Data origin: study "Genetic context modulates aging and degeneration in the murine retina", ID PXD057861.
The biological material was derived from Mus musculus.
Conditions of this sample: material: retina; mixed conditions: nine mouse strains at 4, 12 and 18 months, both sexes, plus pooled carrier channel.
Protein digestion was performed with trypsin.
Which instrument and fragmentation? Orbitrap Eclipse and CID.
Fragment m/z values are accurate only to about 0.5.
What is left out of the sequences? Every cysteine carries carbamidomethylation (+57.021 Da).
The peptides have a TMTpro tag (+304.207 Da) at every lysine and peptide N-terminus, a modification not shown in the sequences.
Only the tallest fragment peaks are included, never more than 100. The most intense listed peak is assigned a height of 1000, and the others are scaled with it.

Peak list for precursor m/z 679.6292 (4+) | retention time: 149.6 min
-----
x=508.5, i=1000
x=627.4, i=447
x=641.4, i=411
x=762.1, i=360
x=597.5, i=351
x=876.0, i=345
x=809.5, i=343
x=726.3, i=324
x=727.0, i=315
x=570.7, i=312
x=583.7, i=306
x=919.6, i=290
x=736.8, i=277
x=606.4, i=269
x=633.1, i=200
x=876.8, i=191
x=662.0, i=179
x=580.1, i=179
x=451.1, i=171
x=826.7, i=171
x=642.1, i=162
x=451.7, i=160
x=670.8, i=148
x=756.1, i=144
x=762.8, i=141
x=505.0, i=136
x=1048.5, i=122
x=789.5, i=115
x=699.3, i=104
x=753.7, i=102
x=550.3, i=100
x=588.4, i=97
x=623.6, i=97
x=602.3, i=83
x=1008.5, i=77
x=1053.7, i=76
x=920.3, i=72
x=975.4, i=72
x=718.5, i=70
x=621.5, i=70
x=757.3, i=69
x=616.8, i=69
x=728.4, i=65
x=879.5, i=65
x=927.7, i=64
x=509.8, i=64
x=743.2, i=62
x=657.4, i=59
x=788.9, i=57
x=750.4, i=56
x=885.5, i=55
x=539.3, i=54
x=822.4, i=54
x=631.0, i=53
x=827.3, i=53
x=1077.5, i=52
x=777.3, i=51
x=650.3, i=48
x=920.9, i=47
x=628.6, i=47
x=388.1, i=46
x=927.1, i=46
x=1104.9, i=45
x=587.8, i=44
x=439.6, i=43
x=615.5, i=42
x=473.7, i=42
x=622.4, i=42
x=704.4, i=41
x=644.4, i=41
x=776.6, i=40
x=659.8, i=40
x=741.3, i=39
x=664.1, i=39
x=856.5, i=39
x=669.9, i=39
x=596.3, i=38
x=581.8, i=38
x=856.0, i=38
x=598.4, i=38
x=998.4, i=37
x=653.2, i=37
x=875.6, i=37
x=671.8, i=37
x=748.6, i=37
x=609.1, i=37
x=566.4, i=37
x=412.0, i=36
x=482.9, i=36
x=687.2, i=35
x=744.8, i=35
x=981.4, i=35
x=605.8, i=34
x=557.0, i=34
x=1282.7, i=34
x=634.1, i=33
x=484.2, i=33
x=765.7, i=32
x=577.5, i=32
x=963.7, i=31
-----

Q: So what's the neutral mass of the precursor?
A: 2714.488 Da, i.e. (m/z − 1.00728) × 4.

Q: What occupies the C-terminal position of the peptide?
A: Residue: lysine (K).

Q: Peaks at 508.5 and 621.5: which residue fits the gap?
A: The gap is 113.0, which matches leucine or isoleucine (L/I), residue mass 113.1.

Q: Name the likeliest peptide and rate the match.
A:
1) ALIYGGEMAAAVAEVSEQLGK (prob. 99%)

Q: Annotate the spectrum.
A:
mz,ion
508.5,y2
621.5,y3
597.5,y8^2
753.7,y12^2
765.7,b4
879.5,b6
505.0,b7^2
570.7,b8^2
641.4,b10^2
726.3,b12^2
762.1,b13^2
826.7,b14^2
876.0,b15^2
1048.5,b18^2

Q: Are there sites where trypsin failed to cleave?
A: Missed sites: 0.

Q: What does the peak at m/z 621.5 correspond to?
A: The signal at m/z 621.5 corresponds to y3, namely the last 3 residues (LGK), charge 1+.